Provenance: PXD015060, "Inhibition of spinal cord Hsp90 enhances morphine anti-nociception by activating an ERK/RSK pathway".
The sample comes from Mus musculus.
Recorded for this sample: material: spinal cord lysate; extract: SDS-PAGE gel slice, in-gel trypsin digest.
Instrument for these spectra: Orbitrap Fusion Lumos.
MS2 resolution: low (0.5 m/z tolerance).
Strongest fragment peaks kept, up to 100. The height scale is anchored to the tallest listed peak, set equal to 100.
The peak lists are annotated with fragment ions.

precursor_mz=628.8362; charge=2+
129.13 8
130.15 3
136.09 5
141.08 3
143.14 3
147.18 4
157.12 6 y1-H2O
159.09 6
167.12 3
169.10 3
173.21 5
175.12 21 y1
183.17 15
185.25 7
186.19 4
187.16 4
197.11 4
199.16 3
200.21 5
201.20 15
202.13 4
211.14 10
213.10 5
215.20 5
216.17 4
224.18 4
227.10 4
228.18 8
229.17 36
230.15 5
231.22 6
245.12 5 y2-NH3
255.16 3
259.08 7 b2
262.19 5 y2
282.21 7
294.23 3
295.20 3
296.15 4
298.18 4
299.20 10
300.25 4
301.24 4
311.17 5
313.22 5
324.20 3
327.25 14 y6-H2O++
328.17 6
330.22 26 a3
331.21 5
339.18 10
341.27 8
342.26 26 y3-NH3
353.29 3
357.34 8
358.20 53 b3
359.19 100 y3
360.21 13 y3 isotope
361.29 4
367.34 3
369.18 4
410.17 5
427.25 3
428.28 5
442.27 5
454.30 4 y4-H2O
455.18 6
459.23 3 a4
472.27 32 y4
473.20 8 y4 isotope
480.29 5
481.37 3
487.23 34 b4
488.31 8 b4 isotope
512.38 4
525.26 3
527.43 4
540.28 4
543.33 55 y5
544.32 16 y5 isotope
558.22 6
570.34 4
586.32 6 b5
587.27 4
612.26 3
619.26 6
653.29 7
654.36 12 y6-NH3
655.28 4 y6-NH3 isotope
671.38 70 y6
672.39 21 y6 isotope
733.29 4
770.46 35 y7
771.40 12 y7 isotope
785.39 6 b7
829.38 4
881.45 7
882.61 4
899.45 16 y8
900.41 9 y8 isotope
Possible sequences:
1. [-17.0265]-QFVEVQALPSR | 0.99
Mods: cyclisation to pyroglutamate on the N-terminus
Chemical formula: C57H89N15O17
Error: +1.4 ppm
Share of listed intensity explained: 61%
Organism: Mus musculus
Residues whose order the peaks leave open: Q1-F2